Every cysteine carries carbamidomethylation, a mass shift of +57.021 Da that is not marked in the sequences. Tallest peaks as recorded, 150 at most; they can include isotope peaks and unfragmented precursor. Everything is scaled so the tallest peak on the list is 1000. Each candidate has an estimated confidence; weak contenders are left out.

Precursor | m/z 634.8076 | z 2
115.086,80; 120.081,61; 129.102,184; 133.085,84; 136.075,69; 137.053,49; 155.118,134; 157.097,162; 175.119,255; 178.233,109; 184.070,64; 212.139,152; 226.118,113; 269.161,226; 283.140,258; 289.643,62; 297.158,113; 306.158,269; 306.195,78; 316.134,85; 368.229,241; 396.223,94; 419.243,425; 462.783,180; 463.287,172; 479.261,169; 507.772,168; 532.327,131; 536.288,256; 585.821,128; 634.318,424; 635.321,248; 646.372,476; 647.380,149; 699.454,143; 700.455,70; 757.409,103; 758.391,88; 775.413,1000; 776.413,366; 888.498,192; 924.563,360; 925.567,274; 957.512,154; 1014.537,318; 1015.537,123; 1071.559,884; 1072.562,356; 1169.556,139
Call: VGGS[Phospho]IENLLMR
Confidence in the match: 0.99
Calculated mass: 1267.5996 Da; Mass error: +0.8 ppm; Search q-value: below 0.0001; Precursor neutral mass: 1267.601 Da; Order not fixed by the main ion series: V1-G2, G3-S4
Identified fragments: y6 775.413, y10-H3PO4 1071.559, y5 646.372, y3 419.243, y6 iso1 776.413, y10-H3PO4 iso1 1072.562, y9-H3PO4 1014.537, y2 306.158, b4-H3PO4 283.140, y10-H3PO4^2+ 536.288, y1 175.119, y7 888.498, a2 129.102, y8-H3PO4^2+ 479.261, y9-H3PO4^2+ 507.772, b2 157.097, y8-H3PO4 957.512, y5 iso1 647.380, y4 532.327, precursor-H3PO4^2+ 585.821, y9-H3PO4 iso1 1015.537, y6-H2O 757.409, b5-H3PO4 396.223, y6-NH3 758.391

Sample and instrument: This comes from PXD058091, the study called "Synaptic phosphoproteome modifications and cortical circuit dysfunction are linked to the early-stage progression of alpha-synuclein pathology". Sample: Mus musculus. Experimental condition: strain: C57; material: sensorimotor cortex homogenate; treatment: alpha-synuclein preformed fibrils; time: 3 months post-injection; extract: phosphopeptide enrichment (PolyMAC). Digestion protease: trypsin. Fragment spectra were generated by HCD and measured on Orbitrap Fusion Lumos.